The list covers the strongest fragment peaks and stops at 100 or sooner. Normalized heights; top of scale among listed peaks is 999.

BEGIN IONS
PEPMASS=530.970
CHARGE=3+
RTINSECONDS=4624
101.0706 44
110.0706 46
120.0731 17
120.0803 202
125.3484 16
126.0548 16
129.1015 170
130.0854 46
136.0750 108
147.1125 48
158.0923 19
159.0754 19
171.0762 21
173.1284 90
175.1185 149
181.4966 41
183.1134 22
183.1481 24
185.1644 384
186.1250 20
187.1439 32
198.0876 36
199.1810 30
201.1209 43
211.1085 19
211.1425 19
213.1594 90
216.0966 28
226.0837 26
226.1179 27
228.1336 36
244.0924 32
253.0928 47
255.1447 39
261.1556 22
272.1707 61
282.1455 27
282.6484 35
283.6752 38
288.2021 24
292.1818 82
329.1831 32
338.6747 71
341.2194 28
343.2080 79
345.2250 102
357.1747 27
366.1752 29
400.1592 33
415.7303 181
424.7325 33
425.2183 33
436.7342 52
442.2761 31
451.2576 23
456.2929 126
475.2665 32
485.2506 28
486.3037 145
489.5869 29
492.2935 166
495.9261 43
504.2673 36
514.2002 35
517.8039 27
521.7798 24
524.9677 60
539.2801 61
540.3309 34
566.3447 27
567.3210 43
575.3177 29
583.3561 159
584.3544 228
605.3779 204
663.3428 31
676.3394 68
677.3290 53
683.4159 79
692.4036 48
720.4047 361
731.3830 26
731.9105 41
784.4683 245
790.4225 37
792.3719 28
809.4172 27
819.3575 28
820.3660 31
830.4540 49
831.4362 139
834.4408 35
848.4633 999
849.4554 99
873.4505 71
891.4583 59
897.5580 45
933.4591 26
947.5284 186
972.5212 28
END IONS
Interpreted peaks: y1 (175.1185), y2 (272.1707), y3 (343.2080), y4 (456.2929), y5 (584.3544), y6 (683.4159), y7 (784.4683), y8 (897.5580), y9++ (517.8039), y10++ (575.3177), y13++ (731.9105), b2 (216.0966), b3 (329.1831), y1-NH3 (158.0923), y2-NH3 (255.1447), y5-NH3 (567.3210), b2-H2O (198.0876), b5-H2O (539.2801), b6-H2O (676.3394), b6-NH3 (677.3290), b6-H2O++ (338.6747), b7-NH3 (790.4225), b8-NH3 (891.4583), a1 (101.0706), p-H2O+++ (524.9677), int. VQL (341.2194), int. IDH (366.1752), H immonium (110.0706)
Putative IDs:
  QSLIDHITVQLAPR (0.99)
Modifications: none
Matched intensity: 25%
Bonds covered: 13 of 13
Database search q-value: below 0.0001
Source protein: Inactive ATP-dependent zinc metalloprotease FTSHI 2 (KIW84_058165, A0A9D5APW6)
Organism: Pisum sativum
Stretches of unproven order: none

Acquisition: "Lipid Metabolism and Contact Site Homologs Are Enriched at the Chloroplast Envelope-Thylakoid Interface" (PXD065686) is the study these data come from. The sample comes from Lathyrus oleraceus. Conditions of this sample: material: chloroplast membrane fraction; extract: sucrose gradient membrane fraction, in-gel tryptic digest. Proteins were proteolysed with trypsin. The measurements were made on Orbitrap Eclipse.